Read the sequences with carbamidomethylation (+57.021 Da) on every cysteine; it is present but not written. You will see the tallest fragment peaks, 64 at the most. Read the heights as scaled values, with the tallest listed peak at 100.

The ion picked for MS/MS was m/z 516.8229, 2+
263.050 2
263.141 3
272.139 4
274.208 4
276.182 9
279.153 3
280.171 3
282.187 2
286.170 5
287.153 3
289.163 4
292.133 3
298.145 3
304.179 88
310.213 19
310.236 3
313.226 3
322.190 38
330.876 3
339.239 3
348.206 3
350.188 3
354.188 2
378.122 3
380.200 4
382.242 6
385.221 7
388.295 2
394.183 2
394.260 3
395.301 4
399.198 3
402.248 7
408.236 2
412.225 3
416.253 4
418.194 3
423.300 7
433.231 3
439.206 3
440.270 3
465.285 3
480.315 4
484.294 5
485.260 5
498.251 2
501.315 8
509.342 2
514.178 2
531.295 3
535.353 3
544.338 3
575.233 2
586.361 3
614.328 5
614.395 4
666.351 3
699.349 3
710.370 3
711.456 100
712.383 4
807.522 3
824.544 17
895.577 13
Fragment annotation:
711.456  y7+
304.179  b3-H2O+
322.190  b3+
310.213  int PIV
824.544  y8+
895.577  y9+
501.315  y5+
423.300  int IPIV
385.221  y4-NH3+
402.248  y4+
484.294  y5-NH3+
272.139  y3-NH3+
289.163  y3+
614.395  y6+
807.522  y8-NH3+
Plausible peptides: {"HAIPIVIGGR": "almost certain, 99%"}
Modifications: none
Calculated mass: 1031.6240 Da
Precursor mass error: +7.0 ppm
Explained intensity: 67%
From protein: RNA helicase (LOC123452849, A0A287SNR6)
Location: 207-216
Taxon: Hordeum vulgare
Observed mass: 1031.631 Da
Order taken from the database: G8-R10

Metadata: The sample comes from Hordeum vulgare. Experimental condition: strain: Morex. For digestion, trypsin was used. Acquisition was done on maXis.